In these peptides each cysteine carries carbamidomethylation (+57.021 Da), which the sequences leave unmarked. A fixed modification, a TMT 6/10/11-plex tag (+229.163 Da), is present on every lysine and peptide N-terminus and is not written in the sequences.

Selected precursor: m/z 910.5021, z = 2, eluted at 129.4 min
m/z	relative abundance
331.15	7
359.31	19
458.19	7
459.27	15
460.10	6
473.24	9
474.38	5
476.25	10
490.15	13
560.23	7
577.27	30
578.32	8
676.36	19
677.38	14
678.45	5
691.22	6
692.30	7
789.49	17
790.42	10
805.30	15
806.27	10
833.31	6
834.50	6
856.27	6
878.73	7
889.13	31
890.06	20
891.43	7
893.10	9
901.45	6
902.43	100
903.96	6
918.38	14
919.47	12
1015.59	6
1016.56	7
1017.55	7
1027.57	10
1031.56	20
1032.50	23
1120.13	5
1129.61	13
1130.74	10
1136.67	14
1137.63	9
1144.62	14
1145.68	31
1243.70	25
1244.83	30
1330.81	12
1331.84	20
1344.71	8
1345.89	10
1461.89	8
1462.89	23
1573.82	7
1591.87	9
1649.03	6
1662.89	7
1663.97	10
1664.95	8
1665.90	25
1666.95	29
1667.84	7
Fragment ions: y4 = 476.25, y6 +VT = 676.36, y7 +L = 789.49, y8 +L = 902.43, y9 +L = 1015.59, y10 +N = 1129.61, y12 +SN = 1330.81, y13 +M = 1461.89, b1 +E = 359.31, b2 +M = 490.15, b4 +SN = 691.22, b5 +N = 805.30, b6 +L = 918.38, b7 +L = 1031.56, b8 +L = 1144.62, b10 +VT = 1344.71, y4-H2O = 458.19, y4-NH3 = 459.27, b2-NH3 = 473.24, b6-NH3 = 901.45, a1 = 331.15, y5 or b3 = 577.27, y11 or b9 = 1243.70, y4-NH3 M+1 = 460.10, y7 M+1 = 790.42, y10 M+1 = 1130.74
Suggested sequence: EMSNNLLLVTGPFR - confident
Monoisotopic mass: 1818.9865 Da; Precursor error: +1.7 ppm; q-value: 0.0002

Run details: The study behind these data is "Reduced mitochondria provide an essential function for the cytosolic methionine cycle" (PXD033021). The sample material stems from Paratrimastix pyriformis. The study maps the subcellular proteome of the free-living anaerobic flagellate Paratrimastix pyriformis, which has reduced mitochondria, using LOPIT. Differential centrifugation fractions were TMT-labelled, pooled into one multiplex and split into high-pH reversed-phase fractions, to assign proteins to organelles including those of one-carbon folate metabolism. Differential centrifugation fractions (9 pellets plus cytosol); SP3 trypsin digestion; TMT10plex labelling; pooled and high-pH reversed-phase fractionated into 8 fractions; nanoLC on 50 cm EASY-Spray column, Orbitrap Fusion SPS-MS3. Protease: trypsin. Recorded with CID fragmentation (instrument: Orbitrap Fusion). Expect fragment mass errors of up to 0.5 m/z.